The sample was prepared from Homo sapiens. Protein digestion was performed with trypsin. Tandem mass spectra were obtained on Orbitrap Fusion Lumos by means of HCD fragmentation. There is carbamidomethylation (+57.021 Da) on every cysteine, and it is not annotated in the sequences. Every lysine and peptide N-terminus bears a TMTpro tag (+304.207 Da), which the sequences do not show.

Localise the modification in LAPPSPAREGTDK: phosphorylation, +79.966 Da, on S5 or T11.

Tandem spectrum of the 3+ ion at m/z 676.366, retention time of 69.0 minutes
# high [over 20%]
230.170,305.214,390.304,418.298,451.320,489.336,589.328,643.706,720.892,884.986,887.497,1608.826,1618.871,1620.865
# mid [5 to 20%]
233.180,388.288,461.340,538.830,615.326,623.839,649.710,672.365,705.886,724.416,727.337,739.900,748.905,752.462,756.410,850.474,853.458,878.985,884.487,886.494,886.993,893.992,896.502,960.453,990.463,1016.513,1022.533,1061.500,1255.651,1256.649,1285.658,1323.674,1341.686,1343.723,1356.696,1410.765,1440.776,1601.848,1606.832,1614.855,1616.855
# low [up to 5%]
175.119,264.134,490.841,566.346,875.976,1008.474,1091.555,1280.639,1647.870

The site of modification is S5; the peptide is LAPPS(+79.97)PAREGTDK. With the modification on S5 there is a fit to y8²⁺ at 589.328, y4 at 724.416 and y5 at 853.458; with it on T11 there is not.

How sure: 99%
Peak labels:
m/z 305.214: intact tag
m/z 390.304: a1
m/z 418.298: b1
m/z 451.320: y1
m/z 461.340: a2
m/z 489.336: b2
m/z 538.830: b8-H3PO4²⁺
m/z 566.346: y2
m/z 589.328: y8²⁺
m/z 623.839: y9-H3PO4²⁺
m/z 643.706: prec-H3PO4³⁺
m/z 672.365: y10-H3PO4²⁺
m/z 720.892: y11-H3PO4²⁺
m/z 724.416: y4
m/z 739.900: b12-H3PO4²⁺
m/z 752.462: b5-H3PO4
m/z 756.410: y12-H3PO4²⁺
m/z 853.458: y5
m/z 1285.658: b9-H2O
m/z 1343.723: y10-H3PO4
m/z 1440.776: y11-H3PO4